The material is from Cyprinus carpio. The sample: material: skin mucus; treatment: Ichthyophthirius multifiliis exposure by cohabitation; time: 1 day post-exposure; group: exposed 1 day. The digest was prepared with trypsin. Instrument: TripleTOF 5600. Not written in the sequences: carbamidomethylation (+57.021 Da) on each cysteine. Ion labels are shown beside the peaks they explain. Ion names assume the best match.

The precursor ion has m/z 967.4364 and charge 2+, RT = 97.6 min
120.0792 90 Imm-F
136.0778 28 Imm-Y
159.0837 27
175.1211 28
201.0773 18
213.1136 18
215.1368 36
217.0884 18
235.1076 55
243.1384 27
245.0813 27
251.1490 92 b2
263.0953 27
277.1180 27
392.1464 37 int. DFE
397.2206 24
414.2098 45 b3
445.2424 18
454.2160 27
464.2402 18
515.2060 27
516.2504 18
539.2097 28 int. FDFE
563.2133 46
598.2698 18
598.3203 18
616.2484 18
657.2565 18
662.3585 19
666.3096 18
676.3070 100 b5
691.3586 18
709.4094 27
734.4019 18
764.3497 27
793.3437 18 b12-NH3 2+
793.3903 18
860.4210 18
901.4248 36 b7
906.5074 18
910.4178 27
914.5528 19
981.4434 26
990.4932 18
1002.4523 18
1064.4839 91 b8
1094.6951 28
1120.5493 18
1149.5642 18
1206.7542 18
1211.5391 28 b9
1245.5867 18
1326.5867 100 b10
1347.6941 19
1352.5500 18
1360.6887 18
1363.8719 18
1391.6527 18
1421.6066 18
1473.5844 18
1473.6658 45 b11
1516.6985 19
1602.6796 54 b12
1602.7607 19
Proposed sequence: IHYFDPQYFDFELEA
How sure: 99%
Other contenders: n/a
Chemical formula: C94H120N18O27
Theoretical neutral mass: 1932.8570 Da
Intensity explained: 42%
Bonds covered: 9 of 14
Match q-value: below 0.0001
From protein: Eukaryotic translation initiation factor 3 subunit I (eif3i, A0A9Q9Z636)
Residues: 311-325
Protein's organism: Cyprinus carpio